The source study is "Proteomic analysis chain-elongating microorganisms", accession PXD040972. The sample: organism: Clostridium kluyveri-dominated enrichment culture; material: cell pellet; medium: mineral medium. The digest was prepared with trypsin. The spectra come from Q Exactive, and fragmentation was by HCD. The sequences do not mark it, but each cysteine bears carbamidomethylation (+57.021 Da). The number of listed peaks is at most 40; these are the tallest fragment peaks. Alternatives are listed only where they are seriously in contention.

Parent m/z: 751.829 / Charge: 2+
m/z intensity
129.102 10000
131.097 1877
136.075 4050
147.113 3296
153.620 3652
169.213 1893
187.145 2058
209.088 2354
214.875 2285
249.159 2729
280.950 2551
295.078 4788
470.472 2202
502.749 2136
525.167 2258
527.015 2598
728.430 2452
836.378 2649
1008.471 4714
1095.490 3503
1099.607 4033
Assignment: M(ox)M(ox)LSPETSVCSTK
ID confidence: very likely
Competing matches: n/a
Modified residues: oxidation on M1 and oxidation on M2
Formula: C59H103N15O24S3
Monoisotopic mass: 1501.6463 Da
Backbone bonds with an ion: 4 of 12
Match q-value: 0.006
Precursor neutral mass: 1501.643 Da
Order not shown by the fragments: P5-T12
Matched peaks:
129.102: y1-H2O
147.113: y1
295.078: b2
1008.471: y9
1095.490: y10